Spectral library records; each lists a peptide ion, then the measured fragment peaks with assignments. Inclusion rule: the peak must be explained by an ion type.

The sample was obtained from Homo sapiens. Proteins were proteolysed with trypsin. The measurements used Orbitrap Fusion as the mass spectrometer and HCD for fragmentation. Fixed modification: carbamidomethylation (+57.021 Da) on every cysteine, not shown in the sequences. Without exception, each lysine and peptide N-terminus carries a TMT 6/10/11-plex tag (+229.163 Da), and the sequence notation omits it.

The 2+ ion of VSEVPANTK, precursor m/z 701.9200
230.170	52 "tag ion"
301.243	15 "a1"
329.238	27 "b1"
376.275	17 "y1"
416.271	10 "b2"
477.324	9 "y2"
517.318	6 "a3"
545.313	53 "b3"
591.365	7 "y3"
616.388	13 "a4"
644.381	56 "b4"
692.914	22 "precursor-H2O++"
693.413	24 "precursor-H2O++ 13C"
759.457	100 "y5"
812.472	4 "b6"
858.526	18 "y6"
926.513	6 "b7"
987.570	6 "y7"
1074.599	33 "y8"
Match confidence: 99%

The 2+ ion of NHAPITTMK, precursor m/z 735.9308
230.170	25 "tag ion"
316.217	4 "a1"
344.212	21 "b1"
376.276	12 "y1"
453.277	14 "a2"
481.272	38 "b2"
507.318	7 "y2"
524.315	12 "a3"
552.309	60 "b3"
608.363	9 "y3"
709.411	16 "y4"
726.921	8 "precursor-H2O++"
727.418	19 "precursor-NH3++"
727.919	19 "precursor-NH3++ 13C"
762.444	7 "b5"
919.548	100 "y6"
964.543	3 "b7"
990.585	26 "y7"
1127.643	13 "y8"
Match confidence: 99%